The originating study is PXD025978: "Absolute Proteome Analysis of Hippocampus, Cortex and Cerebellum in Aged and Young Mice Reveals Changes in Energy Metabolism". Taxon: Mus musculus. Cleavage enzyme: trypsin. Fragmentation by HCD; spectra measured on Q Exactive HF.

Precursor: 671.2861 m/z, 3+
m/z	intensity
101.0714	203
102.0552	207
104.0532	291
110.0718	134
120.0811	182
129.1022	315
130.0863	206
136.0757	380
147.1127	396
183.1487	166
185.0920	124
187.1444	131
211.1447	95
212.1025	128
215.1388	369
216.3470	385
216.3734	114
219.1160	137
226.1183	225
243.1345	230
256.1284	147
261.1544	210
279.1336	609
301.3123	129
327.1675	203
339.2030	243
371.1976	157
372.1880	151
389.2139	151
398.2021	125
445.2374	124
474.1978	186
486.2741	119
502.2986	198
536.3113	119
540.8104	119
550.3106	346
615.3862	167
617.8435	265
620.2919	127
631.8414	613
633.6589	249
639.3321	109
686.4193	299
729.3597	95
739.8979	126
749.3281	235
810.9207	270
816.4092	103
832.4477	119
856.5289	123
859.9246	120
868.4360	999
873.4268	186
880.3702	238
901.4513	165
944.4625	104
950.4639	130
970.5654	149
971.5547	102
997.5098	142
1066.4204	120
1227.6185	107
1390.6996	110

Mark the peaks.
  101.0714 imm(Q)
  102.0552 imm(E)
  104.0532 imm(M)
  120.0811 imm(F)
  129.1022 y1-H2O
  130.0863 y1-NH3
  147.1127 y1
  226.1183 b2
  339.2030 b3
  486.2741 b4
  620.2919 y5
  729.3597 b6
  749.3281 y6
  880.3702 y7
  1066.4204 y9

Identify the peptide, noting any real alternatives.
  PQLFQDNCGEMEQDTEK - 0.99

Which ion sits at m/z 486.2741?
m/z 486.2741 = b4; the first 4 residues (PQLF), charge 1+.

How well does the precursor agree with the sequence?
The error is +3.3 ppm relative to the theoretical m/z of 671.2839.